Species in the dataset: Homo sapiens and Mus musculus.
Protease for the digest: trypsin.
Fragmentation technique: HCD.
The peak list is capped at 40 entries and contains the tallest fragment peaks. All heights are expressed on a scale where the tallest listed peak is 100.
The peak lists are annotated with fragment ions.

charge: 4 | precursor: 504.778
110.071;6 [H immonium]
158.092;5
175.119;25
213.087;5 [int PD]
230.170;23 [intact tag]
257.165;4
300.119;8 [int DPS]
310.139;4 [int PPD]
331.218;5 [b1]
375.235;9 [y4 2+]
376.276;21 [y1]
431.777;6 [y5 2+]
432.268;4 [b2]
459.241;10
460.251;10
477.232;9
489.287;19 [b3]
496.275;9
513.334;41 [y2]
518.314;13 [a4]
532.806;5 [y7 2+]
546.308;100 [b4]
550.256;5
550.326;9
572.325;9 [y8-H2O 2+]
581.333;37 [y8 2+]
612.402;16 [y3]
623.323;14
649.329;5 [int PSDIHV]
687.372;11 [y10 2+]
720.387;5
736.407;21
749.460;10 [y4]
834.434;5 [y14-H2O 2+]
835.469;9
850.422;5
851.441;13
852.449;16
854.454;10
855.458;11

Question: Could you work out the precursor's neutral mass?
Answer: 2015.083 Da, the result of (m/z minus 1.00728) times 4.

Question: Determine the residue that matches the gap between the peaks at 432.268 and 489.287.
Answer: The spacing of 57.019 matches glycine (G), whose residue mass is 57.021.

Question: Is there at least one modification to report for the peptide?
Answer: Yes, report a TMT 6/10/11-plex tag on the N-terminus and a TMT 6/10/11-plex tag on K15.

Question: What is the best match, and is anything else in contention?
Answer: [TMT6plex]-TTGGPPDPSDIHVHK[TMT6plex]
Assignment confidence: 0.99

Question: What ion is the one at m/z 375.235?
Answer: The peak at m/z 375.235 comes from y4 2+, that is, the last 4 residues (HVHK), charge 2+.

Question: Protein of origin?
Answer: COP9 signalosome complex subunit 6 (COPS6, Q7L5N1, Homo sapiens), residues 126 to 140; the same sequence is also encoded elsewhere (other genes: 1).

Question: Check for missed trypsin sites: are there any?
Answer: No missed sites.